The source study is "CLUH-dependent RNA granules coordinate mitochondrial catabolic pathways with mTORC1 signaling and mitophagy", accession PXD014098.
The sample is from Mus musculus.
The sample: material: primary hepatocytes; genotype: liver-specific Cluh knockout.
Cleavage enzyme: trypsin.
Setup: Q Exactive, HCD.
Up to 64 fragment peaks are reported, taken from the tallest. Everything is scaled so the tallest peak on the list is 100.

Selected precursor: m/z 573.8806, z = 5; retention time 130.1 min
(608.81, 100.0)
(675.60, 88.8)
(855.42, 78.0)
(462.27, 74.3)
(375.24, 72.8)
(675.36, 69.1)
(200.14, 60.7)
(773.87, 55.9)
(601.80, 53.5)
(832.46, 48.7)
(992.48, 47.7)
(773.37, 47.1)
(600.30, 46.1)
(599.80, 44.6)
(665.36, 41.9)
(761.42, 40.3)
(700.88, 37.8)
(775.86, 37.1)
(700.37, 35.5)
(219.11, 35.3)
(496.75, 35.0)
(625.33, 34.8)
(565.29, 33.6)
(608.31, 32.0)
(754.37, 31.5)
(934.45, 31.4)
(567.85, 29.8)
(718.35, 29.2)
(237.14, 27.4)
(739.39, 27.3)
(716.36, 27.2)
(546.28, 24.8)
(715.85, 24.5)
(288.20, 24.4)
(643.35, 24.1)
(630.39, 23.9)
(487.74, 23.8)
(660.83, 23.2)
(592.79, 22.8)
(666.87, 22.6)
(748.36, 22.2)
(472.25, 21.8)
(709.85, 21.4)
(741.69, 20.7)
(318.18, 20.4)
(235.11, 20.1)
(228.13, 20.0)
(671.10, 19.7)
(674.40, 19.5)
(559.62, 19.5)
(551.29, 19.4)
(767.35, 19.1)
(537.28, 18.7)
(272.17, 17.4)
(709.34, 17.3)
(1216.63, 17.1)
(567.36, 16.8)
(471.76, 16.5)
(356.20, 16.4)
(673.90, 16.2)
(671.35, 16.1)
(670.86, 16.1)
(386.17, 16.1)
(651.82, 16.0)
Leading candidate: NLQFHRFWSVDDTQVHTEYSSLR (99%)
Modified residues: none; Calculated monoisotopic mass: 2864.3630 Da; Explained intensity: 58%; Cleavages seen: 16 of 22; Protein match: 4-hydroxyphenylpyruvate dioxygenase (Hpd, P49429); Species: Mus musculus; Measured neutral mass: 2864.367 Da; Order taken from the database: N1-L2, F4-F7, T13-Q14, L22-R23
Peak annotations:
* 200.14 = a2
* 228.13 = b2
* 237.14 = int. VH
* 288.20 = y2
* 356.20 = b3
* 375.24 = y3
* 462.27 = y4
* 472.25 = b7^2
* 487.74 = y8-H2O^2
* 496.75 = y8^2
* 537.28 = y9-H2O^2
* 546.28 = y9^2
* 565.29 = b8^2
* 599.80 = b9-H2O^2
* 600.30 = b9-H2O^2 M+1
* 601.80 = y10-NH3^2
* 608.31 = y5-NH3
* 608.81 = b9^2
* 625.33 = y5
* 651.82 = y11-H2O^2
* 660.83 = y11^2
* 709.34 = y12-H2O^2
* 715.85 = b11^2
* 716.36 = b11^2 M+1
* 718.35 = y12^2
* 754.37 = y6
* 767.35 = y13-NH3^2
* 773.37 = b12^2
* 773.87 = b12^2 M+1
* 775.86 = y13^2
* 855.42 = y7
* 992.48 = y8